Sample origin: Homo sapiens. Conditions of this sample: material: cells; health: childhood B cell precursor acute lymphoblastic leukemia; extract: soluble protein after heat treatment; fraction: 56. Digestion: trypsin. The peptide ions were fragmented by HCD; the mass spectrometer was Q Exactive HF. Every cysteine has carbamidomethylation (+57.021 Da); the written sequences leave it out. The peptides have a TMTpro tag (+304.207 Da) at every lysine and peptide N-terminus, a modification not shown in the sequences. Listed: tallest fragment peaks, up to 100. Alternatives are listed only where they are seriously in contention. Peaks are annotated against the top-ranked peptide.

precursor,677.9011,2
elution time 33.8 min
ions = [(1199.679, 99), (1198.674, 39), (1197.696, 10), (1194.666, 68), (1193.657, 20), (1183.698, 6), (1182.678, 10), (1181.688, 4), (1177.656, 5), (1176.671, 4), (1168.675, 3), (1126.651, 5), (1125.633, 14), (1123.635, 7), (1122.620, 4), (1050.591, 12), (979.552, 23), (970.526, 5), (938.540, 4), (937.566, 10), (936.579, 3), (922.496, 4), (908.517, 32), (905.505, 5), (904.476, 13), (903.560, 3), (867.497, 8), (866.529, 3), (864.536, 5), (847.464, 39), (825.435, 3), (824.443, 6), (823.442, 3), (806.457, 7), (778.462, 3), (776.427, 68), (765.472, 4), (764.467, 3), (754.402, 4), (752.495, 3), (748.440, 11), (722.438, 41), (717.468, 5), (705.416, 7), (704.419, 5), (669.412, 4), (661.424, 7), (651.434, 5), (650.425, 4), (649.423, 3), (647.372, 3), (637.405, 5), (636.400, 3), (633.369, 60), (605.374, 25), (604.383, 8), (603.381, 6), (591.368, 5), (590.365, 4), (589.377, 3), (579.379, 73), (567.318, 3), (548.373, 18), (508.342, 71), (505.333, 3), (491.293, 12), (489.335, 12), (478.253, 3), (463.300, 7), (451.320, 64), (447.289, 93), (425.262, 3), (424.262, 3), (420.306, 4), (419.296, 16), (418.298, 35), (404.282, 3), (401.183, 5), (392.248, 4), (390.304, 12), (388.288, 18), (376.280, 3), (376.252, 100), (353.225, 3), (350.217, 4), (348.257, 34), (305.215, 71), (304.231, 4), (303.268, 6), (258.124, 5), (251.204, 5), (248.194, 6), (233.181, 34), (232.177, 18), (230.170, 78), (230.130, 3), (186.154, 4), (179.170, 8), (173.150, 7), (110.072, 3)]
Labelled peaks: 451.320 -> y1 +K | 508.342 -> y2 +G | 579.379 -> y3 +A | 722.438 -> y4 +E[+14.0157] | 908.517 -> y5 +W | 979.552 -> y6 +A | 376.252 -> b1 +A | 447.289 -> b2 +A | 633.369 -> b3 +W | 776.427 -> b4 +E[+14.0157] | 847.464 -> b5 +A | 705.416 -> y4-NH3 | 348.257 -> a1 | 419.296 -> a2 | 605.374 -> a3 | 230.130 -> int(AW-CO) | 258.124 -> int(AW) | 401.183 -> int(AWE[+14.0157]) | 305.215 -> intact tag
ID: AAWE[+14.0157]AGK
Confidence in the match: 90%
Other candidates: n/a
Calculated monoisotopic mass: 1353.7902 Da
Explained intensity: 51%
Cleavages seen: 6 of 6
Protein: Acetyl-CoA acetyltransferase, mitochondrial (ACAT1, P24752)